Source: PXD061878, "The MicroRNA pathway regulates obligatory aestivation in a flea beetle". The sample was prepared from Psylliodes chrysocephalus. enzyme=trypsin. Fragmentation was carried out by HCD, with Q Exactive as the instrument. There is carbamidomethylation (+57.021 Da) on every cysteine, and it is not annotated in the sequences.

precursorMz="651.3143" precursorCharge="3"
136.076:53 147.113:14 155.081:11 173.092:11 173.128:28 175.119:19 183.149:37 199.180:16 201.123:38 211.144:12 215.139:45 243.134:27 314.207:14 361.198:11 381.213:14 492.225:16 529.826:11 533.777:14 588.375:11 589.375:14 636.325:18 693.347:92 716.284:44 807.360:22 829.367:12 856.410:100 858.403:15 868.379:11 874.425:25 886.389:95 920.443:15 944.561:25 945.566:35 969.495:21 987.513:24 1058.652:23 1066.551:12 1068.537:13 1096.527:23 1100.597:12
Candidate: EREEGDLGPIYGFQWR
Confidence: firm, 99%
Other possibilities: none found
Chemical formula: C88H126N24O27
Bond coverage: 9 of 15
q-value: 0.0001
Protein: Thymidylate synthase (PSYICH_LOCUS6536, A0A9P0GDT3)
Position in protein: 197-212
Stretches of unproven order: E1-D6, F13-Q14
Ions assigned: 136.076: imm Y, 155.081: int GP, 175.119: y1, 183.149: int PI-CO, 211.144: int PI, 361.198: y2, 492.225: b9++, 533.777: y8++, 636.325: y4, 693.347: y5, 716.284: b6, 829.367: b7, 856.410: y6, 868.379: b8-H2O, 886.389: b8, 969.495: y7, 1066.551: y8, 1068.537: a10, 1096.527: b10
Apparently also in the isolation window: SLLLDNLEVER, 2+, precursor 650.86. Ions: 201.123: b2, 314.207: b3, 874.425: y7, 987.513: y8, 1100.597: y9